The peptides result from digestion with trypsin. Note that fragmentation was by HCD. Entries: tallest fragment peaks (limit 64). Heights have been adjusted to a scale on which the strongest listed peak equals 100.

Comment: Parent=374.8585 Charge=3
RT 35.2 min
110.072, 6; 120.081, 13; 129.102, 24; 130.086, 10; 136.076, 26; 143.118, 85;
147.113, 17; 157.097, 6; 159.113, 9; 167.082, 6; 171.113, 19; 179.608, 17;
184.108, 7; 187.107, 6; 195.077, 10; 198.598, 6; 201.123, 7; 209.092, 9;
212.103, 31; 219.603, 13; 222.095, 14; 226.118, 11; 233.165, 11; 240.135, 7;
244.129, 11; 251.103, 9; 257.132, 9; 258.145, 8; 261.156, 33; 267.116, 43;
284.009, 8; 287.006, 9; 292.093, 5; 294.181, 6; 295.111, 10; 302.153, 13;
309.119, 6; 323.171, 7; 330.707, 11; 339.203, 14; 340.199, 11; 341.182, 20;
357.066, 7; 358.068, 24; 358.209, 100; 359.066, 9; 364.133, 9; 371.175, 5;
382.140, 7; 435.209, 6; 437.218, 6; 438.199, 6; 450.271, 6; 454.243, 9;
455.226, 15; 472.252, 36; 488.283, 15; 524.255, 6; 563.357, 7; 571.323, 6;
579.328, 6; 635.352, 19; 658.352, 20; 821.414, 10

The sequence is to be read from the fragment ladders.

The precursor m/z of 374.8585 at charge 3+ translates to a neutral mass of 1121.554 Da.

y series, reading in from the C-terminus, initial value water plus a proton (19.018):
y1 147.113: +128.095 = K
y2 261.156: +114.043 = N
y3 358.209: +97.053 = P
y4 472.252: +114.043 = N
y5 571.323: +99.071 = V
y6 658.352: +87.029 = S
y7 821.414: +163.062 = Y
From the last y ion up to MH+: 301.15 = an unread stretch

The b series is read from the N-terminus and starts from a proton (1.007):
b2 171.113: +170.106 = tentatively A + V, or G + L/I, order unknown
b3 302.153: +131.040 = M

Result: [gap 170.106]MYSVNPNK, incomplete where a mass is shown.

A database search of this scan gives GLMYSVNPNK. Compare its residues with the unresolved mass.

170.106 Da is GL, whose residues add up to 170.106.
Whole peptide: calculated 1121.554 Da, measured 1121.554.

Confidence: confident
Annotation: 358.209 -> y3; 143.118 -> a2; 267.116 -> internal MY-CO; 472.252 -> y4; 261.156 -> y2; 212.103 -> internal NP; 136.076 -> immonium Y; 129.102 -> y1-H2O; 658.352 -> y6; 341.182 -> y3-NH3; 171.113 -> b2; 179.608 -> y3 2+; 147.113 -> y1; 455.226 -> y4-NH3; 302.153 -> b3; 340.199 -> y3-H2O; 244.129 -> y2-NH3; 295.111 -> internal MY; 821.414 -> y7; 130.086 -> y1-NH3; 251.103 -> internal YS; 159.113 -> internal SV-CO; 364.133 -> internal MYS-H2O; 454.243 -> y4-H2O; 184.108 -> internal NP-CO; 382.140 -> internal MYS; 571.323 -> y5; 187.107 -> internal SV